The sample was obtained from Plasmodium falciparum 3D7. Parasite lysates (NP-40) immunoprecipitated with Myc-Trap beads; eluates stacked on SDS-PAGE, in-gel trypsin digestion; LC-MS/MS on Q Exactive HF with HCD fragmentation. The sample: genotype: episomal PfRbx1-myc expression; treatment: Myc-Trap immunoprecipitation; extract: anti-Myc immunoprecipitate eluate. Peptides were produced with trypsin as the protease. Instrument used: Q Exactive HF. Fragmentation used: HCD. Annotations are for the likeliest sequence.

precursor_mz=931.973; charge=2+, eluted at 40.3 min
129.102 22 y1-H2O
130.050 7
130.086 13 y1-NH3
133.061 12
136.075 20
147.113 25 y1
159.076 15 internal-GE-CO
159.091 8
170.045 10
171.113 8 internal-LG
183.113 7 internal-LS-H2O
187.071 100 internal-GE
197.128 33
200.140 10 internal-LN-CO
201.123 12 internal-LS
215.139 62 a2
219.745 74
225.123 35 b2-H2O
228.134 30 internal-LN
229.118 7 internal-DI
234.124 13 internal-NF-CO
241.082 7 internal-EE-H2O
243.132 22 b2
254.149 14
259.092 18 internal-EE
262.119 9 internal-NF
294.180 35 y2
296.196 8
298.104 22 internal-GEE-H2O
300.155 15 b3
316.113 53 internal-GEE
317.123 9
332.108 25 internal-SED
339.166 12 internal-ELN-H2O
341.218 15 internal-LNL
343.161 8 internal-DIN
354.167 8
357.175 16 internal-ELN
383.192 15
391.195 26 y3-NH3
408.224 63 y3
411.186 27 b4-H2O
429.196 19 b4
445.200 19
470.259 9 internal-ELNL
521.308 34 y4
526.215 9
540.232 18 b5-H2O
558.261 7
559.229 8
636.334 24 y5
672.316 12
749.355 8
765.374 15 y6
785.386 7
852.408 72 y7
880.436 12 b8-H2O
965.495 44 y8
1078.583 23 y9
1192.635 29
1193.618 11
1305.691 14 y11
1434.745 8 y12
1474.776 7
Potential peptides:
1) ELGEELNLLSEDINFK (99%)
Modified residues: none; Formula: C82H131N19O30; Calculated monoisotopic mass: 1861.9309 Da; Backbone bonds with an ion: 13 of 15; Protein: Coatomer subunit beta, putative (PF3D7_1429800, Q8ILG6); Position in protein: 369-384; Order not fixed by the main ion series: E1-L2, L6-N7